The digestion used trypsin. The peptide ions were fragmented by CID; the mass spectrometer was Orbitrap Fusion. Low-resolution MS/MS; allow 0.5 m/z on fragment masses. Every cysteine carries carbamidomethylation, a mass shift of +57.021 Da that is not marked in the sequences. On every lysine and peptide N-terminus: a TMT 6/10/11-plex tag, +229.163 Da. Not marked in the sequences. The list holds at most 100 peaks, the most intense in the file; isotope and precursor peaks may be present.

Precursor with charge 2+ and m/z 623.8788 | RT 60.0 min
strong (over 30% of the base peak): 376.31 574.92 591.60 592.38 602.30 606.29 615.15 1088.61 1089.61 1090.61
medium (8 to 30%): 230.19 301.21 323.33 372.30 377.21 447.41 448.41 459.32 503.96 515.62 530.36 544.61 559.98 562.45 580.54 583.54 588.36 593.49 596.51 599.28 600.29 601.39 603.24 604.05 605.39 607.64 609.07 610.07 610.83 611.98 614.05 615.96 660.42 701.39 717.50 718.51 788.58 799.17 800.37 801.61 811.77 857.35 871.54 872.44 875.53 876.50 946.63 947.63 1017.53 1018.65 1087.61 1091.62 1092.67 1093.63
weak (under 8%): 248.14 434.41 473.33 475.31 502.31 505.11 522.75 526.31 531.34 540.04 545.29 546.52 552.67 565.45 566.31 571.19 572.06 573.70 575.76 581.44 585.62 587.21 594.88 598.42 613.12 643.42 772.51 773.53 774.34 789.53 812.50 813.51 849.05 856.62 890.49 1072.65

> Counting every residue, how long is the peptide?
Its length is 9 residues.

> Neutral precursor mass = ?
1245.743 Da, i.e. (m/z − 1.00728) × 2.

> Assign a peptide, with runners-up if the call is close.
AASAGNVAK
ID confidence: 99%
Other candidates: none close

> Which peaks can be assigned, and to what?
301.21 → b1+
372.30 → b2+
376.31 → y1+
377.21 → y1+ M+1
447.41 → y2+
448.41 → y2+ M+1
459.32 → b3+
502.31 → a4+
530.36 → b4+
531.34 → b4+ M+1
546.52 → y3+
615.15 → precursor-H2O++
643.42 → y4-NH3+
660.42 → y4+
701.39 → b6+
717.50 → y5+
718.51 → y5+ M+1
772.51 → a7+
788.58 → y6+
789.53 → y6+ M+1
871.54 → b8+
872.44 → b8+ M+1
875.53 → y7+
876.50 → y7+ M+1
946.63 → y8+
947.63 → y8+ M+1

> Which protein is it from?
Ankyrin repeat domain-containing protein 26 (ANKRD26, Q9UPS8), residues 53 to 61.

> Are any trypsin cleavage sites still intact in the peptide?
Missed cleavages: none.

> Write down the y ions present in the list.
y1, y2, y3, y4, y5, y6, y7 and y8.

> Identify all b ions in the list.
b1, b2, b3, b4, b6 and b8.